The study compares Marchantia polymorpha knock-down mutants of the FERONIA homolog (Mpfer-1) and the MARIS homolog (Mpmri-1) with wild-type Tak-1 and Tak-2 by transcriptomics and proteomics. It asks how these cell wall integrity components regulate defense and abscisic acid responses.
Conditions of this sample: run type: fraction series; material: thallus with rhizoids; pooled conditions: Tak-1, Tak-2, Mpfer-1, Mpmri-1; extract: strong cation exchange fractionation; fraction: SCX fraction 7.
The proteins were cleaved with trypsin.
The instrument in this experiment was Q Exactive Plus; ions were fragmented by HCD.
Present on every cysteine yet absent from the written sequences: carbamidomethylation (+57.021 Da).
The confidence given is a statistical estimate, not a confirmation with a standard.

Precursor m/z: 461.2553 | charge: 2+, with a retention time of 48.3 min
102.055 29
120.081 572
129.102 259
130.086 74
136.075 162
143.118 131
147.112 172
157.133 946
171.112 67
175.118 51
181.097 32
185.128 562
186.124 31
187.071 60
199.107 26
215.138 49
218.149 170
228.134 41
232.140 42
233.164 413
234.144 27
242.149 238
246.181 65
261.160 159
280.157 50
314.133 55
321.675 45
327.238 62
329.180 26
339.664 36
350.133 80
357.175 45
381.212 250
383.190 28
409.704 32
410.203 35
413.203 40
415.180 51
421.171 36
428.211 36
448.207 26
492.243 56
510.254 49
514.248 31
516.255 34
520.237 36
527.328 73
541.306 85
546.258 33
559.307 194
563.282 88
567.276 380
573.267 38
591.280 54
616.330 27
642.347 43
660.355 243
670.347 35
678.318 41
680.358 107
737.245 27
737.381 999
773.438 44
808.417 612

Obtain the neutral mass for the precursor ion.
Neutral mass = 2 × (m/z − 1.00728) = 920.496 Da.

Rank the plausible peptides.
1. LAGLGEYAK, 99%

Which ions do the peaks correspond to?
imm E = 102.055; y1-H2O = 129.102; y1-NH3 = 130.086; imm Y = 136.075; int(GL-CO) = 143.118; y1 = 147.112; a2 = 157.133; int(GL) = 171.112; b2 = 185.128; int(GE) = 187.071; y2 = 218.149; int(GLG) = 228.134; b3 = 242.149; int(GEY) = 350.133; int(GLGE) = 357.175; y3 = 381.212; int(GEYA) = 421.171; y4-H2O = 492.243; y4 = 510.254; y5 = 567.276; y6 = 680.358; y7 = 737.381; y8 = 808.417

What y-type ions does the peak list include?
y1, y2, y3, y4, y5, y6, y7 and y8.

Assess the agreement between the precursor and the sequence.
Theoretical m/z = 461.2556, thus error = -0.7 ppm.